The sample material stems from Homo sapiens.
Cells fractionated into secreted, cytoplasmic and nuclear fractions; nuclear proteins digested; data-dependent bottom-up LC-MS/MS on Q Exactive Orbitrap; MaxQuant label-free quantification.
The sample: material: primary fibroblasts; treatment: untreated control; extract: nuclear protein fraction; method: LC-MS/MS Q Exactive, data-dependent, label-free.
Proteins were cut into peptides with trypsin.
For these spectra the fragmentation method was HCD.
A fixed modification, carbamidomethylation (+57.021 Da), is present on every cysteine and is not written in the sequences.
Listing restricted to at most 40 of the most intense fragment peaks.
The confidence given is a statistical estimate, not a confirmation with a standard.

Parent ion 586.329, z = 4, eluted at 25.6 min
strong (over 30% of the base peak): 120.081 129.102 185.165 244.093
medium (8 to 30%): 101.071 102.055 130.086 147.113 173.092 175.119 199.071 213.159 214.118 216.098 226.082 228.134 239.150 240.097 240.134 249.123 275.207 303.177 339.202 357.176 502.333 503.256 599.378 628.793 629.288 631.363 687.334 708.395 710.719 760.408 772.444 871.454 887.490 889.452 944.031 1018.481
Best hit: LVNELTEKTGKLQQEEVQKK 0.90
PTMs: none | Intensity explained: 52% | Bond coverage: 8 of 19 | Neutral mass: 2341.287 Da | Residues whose order the peaks leave open: L1-V2, N3-E4, T6-E7, T9-E16, V17-Q18
Peak assignments: {"101.071": "Imm-Q", "102.055": "Imm-E", "129.102": "y1-H2O+", "130.086": "y1-NH3+", "147.113": "y1+", "185.165": "a2+", "213.159": "b2+", "275.207": "y2+", "357.176": "NEL internal", "502.333": "y4+", "708.395": "y12++", "710.719": "y18+++", "772.444": "y13++", "871.454": "y7-NH3+", "887.490": "y15++", "944.031": "y16++"}